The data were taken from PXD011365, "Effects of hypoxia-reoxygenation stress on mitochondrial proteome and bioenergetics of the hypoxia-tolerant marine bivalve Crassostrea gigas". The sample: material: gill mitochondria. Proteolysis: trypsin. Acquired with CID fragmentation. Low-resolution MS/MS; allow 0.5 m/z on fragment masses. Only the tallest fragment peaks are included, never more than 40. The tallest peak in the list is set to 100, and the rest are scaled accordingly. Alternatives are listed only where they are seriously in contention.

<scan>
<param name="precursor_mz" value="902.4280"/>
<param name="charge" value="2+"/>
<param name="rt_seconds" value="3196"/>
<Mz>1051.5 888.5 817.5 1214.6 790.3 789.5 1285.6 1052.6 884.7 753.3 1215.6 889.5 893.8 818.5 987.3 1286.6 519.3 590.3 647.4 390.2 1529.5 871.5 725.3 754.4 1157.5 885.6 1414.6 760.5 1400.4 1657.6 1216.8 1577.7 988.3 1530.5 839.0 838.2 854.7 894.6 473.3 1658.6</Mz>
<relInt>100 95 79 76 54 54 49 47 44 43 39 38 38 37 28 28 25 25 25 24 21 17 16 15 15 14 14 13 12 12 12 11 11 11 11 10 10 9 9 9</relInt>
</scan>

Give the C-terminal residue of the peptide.
That is lysine (K).

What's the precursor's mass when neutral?
1802.841 Da, which is the difference m/z − 1.00728 multiplied by 2.

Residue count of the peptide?
Residues: 15.

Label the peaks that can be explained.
{"y5+": 647.4, "y6+ +L": 760.5, "y7+ +G": 817.5, "y8+ +A": 888.5, "y9+ +Y": 1051.5, "y10+ +Y": 1214.6, "y11+ +A": 1285.6, "y12+ +E": 1414.6, "y13+ +Y": 1577.7, "y13++": 789.5, "b3+ +PEY": 390.2, "b4+ +E": 519.3, "b5+ +A": 590.3, "b6+ +Y": 753.3, "b8+ +YA": 987.3, "b10+ +GL": 1157.5, "y8-NH3+": 871.5, "a6+": 725.3, "precursor-H2O++": 893.8, "b6+ isotope": 754.4, "y7+ isotope": 818.5, "y8+ isotope": 889.5, "b8+ isotope": 988.3, "y9+ isotope": 1052.6, "y10+ isotope": 1215.6, "y11+ isotope": 1286.6}

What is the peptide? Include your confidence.
- PEYEAYYAGLNEEKK (confidence 0.99)

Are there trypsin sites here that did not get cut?
It contains 1, located after K14.

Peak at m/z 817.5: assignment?
For m/z 817.5, the assignment is y7+: the last 7 residues (GLNEEKK), charge 1+.

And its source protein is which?
Cytochrome b-c1 complex subunit 8 (A0A8W8MVG7), residues 91 to 105; number of other genes with the same peptide: 2.

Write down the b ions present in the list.
b3, b4, b5, b6, b8 and b10.